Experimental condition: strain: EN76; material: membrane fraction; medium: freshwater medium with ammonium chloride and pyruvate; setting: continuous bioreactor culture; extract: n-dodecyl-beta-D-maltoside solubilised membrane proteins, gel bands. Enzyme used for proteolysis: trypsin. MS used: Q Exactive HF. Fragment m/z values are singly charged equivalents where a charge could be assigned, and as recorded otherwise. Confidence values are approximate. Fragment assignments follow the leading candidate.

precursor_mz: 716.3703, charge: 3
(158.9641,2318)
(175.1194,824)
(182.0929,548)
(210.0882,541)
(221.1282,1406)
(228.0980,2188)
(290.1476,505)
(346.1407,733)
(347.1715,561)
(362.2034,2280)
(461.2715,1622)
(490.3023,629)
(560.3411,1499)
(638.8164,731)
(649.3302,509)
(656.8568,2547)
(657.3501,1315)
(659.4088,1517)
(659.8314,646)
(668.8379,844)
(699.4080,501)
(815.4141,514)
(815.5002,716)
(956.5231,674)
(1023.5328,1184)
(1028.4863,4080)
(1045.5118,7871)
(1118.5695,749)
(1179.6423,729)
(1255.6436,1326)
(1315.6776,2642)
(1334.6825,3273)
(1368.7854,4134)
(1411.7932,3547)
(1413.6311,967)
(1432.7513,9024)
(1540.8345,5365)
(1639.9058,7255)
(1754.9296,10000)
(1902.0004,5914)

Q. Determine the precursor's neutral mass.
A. Applying (m/z − 1.00728) × 3 yields 2146.089 Da.

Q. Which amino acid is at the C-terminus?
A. K, that is, lysine.

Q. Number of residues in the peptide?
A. 20 residues long.

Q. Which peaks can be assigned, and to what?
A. 362.20 y(3), 461.27 y(4), 560.34 y(5), 659.41 y(6), 815.50 y(8), 1411.79 y(13), 1540.83 y(14), 1639.91 y(15), 1754.93 y(16), 1902.00 y(17), 228.10 b(3)-H2O

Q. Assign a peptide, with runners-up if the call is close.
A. GSTFDVEVREPDGVVVVSQK
Posterior probability: 0.99
Other contenders: none in contention